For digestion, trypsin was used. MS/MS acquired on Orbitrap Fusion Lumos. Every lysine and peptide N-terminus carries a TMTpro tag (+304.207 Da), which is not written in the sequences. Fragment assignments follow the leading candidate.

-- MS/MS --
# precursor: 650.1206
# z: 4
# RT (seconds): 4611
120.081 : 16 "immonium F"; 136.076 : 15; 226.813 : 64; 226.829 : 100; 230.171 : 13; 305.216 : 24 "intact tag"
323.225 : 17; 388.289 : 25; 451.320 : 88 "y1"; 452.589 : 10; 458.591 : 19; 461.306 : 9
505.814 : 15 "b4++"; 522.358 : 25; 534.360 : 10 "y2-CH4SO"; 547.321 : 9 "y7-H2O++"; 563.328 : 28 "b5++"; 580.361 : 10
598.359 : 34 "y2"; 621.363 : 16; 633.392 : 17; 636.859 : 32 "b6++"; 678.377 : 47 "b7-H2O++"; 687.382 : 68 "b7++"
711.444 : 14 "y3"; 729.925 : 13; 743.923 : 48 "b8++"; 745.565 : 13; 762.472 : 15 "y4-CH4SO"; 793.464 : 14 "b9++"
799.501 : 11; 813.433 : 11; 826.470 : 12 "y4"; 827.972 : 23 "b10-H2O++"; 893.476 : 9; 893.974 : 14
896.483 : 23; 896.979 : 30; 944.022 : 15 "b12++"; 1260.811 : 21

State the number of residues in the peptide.
Residue count: 15.

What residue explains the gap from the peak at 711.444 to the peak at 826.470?
The gap amounts to 115.026; the matching residue is aspartate (D) at residue mass 115.027.

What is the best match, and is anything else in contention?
{"ESGKDFTLVSVDLM[Oxidation]K": "firm"}

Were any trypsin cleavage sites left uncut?
The sequence shows 1: after K4.